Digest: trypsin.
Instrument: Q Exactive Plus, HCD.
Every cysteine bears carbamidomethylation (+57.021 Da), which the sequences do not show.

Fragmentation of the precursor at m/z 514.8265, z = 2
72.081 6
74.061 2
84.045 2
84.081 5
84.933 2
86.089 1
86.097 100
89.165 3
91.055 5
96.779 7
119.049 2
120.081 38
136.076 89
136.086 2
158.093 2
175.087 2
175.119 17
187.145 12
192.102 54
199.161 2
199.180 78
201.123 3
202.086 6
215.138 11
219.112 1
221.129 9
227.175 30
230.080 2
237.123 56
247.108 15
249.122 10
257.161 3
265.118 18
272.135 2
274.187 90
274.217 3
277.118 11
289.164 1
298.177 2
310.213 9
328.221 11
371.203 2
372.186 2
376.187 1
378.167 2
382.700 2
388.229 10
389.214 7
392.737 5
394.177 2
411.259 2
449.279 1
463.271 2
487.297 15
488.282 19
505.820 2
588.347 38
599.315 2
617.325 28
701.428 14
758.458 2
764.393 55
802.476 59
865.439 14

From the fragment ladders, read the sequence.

Neutral mass 1027.638 Da (precursor m/z 514.8265, 2+).

Start at 19.018 (water plus a proton) and follow the y series from the C-terminus:
y1 175.119: +156.101 = R
y2 289.164: +114.045 = N
y3 388.229: +99.065 = V
y4 487.297: +99.068 = V
y5 588.347: +101.050 = T
y6 701.428: +113.081 = L/I
y7 802.476: +101.048 = T
The last y ion falls 226.17 short of MH+, which corresponds to possibly L/I + L/I

b series read N-terminus first; origin at a proton (1.007):
b2 227.175: +226.168 = possibly L/I + L/I
b3 328.221: +101.046 = T

What the steps support is [226.168 Da]TLTVVNR; they leave the rest open. Each L may be isoleucine.

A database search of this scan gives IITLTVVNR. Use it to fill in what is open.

II accounts for the 226.168 gap (calc. 226.168).
Total: 1027.639 Da calculated, 1027.638 Da from the precursor.

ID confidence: confident, 99%
Explained peaks:
72.081: immonium V
74.061: immonium T
86.097: immonium L/I
158.093: y1-NH3
175.119: y1
199.180: a2
227.175: b2
272.135: y2-NH3
289.164: y2
310.213: b3-H2O
328.221: b3
371.203: y3-NH3
388.229: y3
392.737: y7-H2O 2+
449.279: y8-H2O 2+
487.297: y4
505.820: parent-H2O 2+
588.347: y5
701.428: y6
802.476: y7
Probable second peptide in the scan: YTFEVDVR (2+, m/z 514.76): b2 265.118, y2 274.187, y3 389.214, y4 488.282, y5 617.325, y6 764.393, y7 865.439